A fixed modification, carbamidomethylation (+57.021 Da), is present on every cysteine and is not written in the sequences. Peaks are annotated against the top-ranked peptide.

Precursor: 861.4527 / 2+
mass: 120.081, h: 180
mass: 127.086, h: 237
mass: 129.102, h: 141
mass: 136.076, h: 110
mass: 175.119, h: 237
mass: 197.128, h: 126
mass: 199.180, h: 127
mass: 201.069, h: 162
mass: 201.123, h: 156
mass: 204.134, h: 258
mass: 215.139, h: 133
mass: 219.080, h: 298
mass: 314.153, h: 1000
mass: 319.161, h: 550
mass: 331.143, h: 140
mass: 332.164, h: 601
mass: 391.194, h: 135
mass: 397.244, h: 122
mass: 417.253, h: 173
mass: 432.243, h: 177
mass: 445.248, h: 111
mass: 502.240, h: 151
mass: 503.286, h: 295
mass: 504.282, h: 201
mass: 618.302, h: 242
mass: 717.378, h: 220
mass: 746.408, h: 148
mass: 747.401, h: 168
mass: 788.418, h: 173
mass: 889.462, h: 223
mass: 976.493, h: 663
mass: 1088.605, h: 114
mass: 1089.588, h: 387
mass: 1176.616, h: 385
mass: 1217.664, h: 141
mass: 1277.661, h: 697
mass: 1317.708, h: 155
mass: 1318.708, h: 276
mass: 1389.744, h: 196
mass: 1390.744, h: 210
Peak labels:
129.10 y1-H2O
197.13 int IT-H2O
201.07 b2-H2O
201.12 int SI
204.13 y2
215.14 int IT
219.08 b2
314.15 b3-H2O
319.16 y3
332.16 b3
417.25 a4
432.24 y4
445.25 b4
503.29 y5
618.30 y6
717.38 y7
746.41 b7
788.42 y8
889.46 y9
976.49 y10
1089.59 y11
1176.62 y12
1277.66 y13
1390.74 y14
Proposed peptide: MSIITSLSTAVDALN(+0.98)GK, 99%
Modified residues: deamidation on N15
Calculated mass: 1720.8917 Da
Intensity explained: 74%
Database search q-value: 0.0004
Protein match: Carbamate kinase (CBK, O97438)
Residues: 293-309

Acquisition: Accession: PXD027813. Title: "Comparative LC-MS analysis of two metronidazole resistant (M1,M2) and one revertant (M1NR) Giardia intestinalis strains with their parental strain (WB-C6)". The specimen is from Giardia lamblia ATCC 50803. The protein sample was treated with trypsin for digestion. Instrument: Q Exactive Plus, HCD.